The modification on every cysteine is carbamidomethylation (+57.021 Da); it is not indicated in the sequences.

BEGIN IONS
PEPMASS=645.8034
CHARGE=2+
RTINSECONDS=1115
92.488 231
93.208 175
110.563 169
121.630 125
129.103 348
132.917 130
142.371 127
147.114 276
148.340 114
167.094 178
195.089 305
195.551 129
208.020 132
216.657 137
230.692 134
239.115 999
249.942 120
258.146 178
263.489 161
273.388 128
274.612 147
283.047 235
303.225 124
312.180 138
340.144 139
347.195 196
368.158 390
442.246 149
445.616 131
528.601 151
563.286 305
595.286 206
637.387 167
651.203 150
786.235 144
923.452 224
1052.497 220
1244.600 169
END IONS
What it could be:
1. THESM(+15.99)TQLAEK, 99%
Modifications: oxidation on M5; Chemical formula: C52H87N15O21S; Monoisotopic mass: 1289.5922 Da; Precursor error: +0.1 ppm; Bonds covered: 5 of 10; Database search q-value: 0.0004; Protein match: Cytochrome P450, family 2, subfamily P, polypeptide 6 (LOC115591593, A0A671V956); Taxon: Sparus aurata
Ion assignments:
- 129.103: y(1)-H2O
- 147.114: y(1)
- 239.115: b(2)
- 258.146: y(2)-H2O
- 347.195: y(3)
- 368.158: b(3)
- 563.286: y(10)-CH4SO^2
- 595.286: y(10)^2
- 923.452: y(8)
- 1052.497: y(9)

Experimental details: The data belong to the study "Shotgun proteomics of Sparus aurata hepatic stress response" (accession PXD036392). Species: Sparus aurata. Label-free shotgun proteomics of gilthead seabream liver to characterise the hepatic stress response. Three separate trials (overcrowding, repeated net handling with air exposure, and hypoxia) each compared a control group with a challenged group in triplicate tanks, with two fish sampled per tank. The sample: material: liver; trial: overcrowding; time: 54 days. The digestion used trypsin. Measurements were performed with Q Exactive as the instrument.